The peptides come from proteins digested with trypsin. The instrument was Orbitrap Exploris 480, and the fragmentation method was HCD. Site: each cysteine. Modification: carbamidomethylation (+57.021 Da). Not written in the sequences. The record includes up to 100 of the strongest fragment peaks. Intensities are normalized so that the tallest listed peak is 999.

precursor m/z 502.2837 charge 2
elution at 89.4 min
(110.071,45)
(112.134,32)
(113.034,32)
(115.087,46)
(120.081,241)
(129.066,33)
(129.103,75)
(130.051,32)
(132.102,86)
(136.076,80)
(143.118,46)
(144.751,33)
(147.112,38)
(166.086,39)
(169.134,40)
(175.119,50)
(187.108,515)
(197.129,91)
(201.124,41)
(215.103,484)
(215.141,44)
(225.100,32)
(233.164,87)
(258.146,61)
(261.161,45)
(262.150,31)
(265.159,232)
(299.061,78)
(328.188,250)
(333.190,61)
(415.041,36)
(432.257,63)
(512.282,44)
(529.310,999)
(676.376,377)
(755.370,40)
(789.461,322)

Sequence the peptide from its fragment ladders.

The neutral mass calculated from the precursor m/z 502.2837 and charge 2+ is 1002.553 Da.

In the y series, reading runs from the C-terminus and begins at water plus a proton (19.018):
y1 175.119: +156.101 = R
y2 262.150: +87.031 = S
y3 333.190: +71.040 = A
y4 432.257: +99.067 = V
y5 529.310: +97.053 = P
y6 676.376: +147.066 = F
y7 789.461: +113.085 = L/I
Spacing between the final y ion and MH+: 214.10 = a gap consistent with D + V

b series, N-terminal residue first, counted from a proton (1.007):
b2 215.103: +214.096 = a gap consistent with D + V
b3 328.188: +113.085 = L/I

Together the steps give (214.096 Da)LFPVASR, with each open stretch written as its mass. Leu and Ile weigh the same, so both are written L.

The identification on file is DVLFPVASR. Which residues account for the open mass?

Gap 214.096 -> DV (214.095)
Calculated mass 1002.550 Da; observed 1002.553 Da.

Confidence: very strong, 99%
Peak identities:
F immonium 120.081
int. PV-CO 169.134
y1 175.119
a2 187.108
int. PV 197.129
b2 215.103
int. LF-CO 233.164
int. VAS 258.146
int. LF 261.161
y2 262.150
y5^2+ 265.159
b3 328.188
y3 333.190
y4 432.257
y5-NH3 512.282
y5 529.310
y6 676.376
y7 789.461